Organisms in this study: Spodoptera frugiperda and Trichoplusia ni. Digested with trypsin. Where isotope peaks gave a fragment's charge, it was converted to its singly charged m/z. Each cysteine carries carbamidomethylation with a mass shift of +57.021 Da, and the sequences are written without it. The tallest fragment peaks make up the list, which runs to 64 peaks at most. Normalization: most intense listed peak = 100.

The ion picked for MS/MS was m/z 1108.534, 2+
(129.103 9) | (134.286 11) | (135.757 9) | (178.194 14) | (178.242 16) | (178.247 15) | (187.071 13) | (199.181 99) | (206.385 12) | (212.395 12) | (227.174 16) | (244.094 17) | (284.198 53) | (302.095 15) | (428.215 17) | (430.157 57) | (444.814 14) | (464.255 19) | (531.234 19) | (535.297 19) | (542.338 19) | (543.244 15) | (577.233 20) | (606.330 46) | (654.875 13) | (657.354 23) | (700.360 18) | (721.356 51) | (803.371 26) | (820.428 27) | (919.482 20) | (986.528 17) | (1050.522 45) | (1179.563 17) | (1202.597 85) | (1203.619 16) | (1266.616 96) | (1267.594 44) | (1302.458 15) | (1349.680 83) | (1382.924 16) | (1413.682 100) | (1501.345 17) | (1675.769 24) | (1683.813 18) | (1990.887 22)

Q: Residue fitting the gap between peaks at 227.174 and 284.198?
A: For a gap of 57.024, the match is glycine (G), with residue mass 57.021.

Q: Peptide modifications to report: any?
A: Yes, modified as follows: oxidation on M18.

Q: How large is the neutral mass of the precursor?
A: From (m/z − 1.00728) × 2 we get 2215.053 Da.

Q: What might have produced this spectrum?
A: LIGADADFFSEMVVDAAM[Oxidation]AVK (firm)

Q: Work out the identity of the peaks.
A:
  129.103 y1-H2O
  187.071 internal AD
  199.181 a2
  227.174 b2
  244.094 internal GAD
  284.198 b3
  464.255 y4
  535.297 y5
  606.330 y6
  657.354 y7-CH4SO
  721.356 y7
  820.428 y8
  919.482 y9
  1050.522 y10
  1179.563 y11
  1266.616 y12
  1349.680 y13-CH4SO
  1413.682 y13
  1675.769 y15

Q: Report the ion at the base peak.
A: For m/z 1413.682, the assignment is y13: the last 13 residues (FSEMVVDAAMAVK), charge 1+.

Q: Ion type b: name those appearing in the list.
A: b2 and b3.

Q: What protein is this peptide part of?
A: T-complex protein 1 subunit alpha (LOC113496858, A0A7E5VV65, Trichoplusia ni), residues 163 to 183.